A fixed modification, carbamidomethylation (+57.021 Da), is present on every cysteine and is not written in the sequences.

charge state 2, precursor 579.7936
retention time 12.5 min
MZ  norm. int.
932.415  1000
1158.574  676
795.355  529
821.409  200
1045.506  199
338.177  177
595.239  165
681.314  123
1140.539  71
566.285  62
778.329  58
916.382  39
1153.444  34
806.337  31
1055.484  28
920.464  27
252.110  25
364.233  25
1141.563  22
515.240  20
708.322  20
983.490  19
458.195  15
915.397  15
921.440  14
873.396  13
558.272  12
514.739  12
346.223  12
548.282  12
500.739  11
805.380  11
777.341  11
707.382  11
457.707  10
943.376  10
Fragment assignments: 338.177 is y2, 566.285 is y4, 681.314 is y5, 795.355 is y6, 932.415 is y7, 1045.506 is y8, 364.233 is b3, 821.409 is b7, 548.282 is y4-H2O, 777.341 is y6-H2O, 778.329 is y6-NH3, 915.397 is y7-NH3, 457.707 is y7-H2O++, 458.195 is y7-NH3++, 514.739 is y8-NH3++, 346.223 is b3-H2O, 1158.574 is parent
Putative peptide: IIHNDLDYR [99%]
Modifications: none
Formula: C51H79N15O16
Error: -8.9 ppm
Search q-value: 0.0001
Organism: Periconia digitata
Peptide ends: one end was not made by the enzyme
Order taken from the database: L6-D7, Y8-R9

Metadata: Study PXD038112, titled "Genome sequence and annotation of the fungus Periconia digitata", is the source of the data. Sample species: Periconia digitata. Recorded for this sample: strain: Y3 (CNCM I-4278); material: mycelium. The proteins had been digested by trypsin. Measurements were performed with timsTOF Pro as the instrument.